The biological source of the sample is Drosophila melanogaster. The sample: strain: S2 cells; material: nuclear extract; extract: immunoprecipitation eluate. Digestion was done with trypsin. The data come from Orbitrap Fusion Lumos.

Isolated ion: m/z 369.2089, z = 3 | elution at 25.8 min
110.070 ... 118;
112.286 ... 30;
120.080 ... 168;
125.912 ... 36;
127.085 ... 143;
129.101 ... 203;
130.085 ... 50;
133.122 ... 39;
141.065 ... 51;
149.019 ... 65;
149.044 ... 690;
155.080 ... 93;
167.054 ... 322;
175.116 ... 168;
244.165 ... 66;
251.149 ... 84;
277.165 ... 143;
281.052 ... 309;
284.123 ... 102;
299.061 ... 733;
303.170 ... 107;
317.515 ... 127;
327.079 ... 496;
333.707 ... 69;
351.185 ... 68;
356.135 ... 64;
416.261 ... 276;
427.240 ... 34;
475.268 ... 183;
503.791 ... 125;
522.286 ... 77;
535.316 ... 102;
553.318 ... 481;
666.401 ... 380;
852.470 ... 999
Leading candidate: VGPGELHLQR
Confidence in the match: 0.99
Lower-ranked matches: none
Molecular formula: C48H80N16O14; Theoretical neutral mass: 1104.6040 Da; Precursor error: +0.8 ppm; Intensity explained: 48%; Bonds covered: 6 of 9; Precursor neutral mass: 1104.605 Da; Order not fixed by the main ion series: V1-G2, G4-E5, L8-Q9
Peak annotations:
mz,ion
175.116,y1 +R
416.261,y3 +LQ
553.318,y4 +H
277.165,y4(2+)
666.401,y5 +L
333.707,y5(2+)
852.470,y7 +GE
475.268,y8(2+) +P
129.101,a2
127.085,int GP-CO
155.080,int GP
251.149,int LH
284.123,int PGE
110.070,Imm-H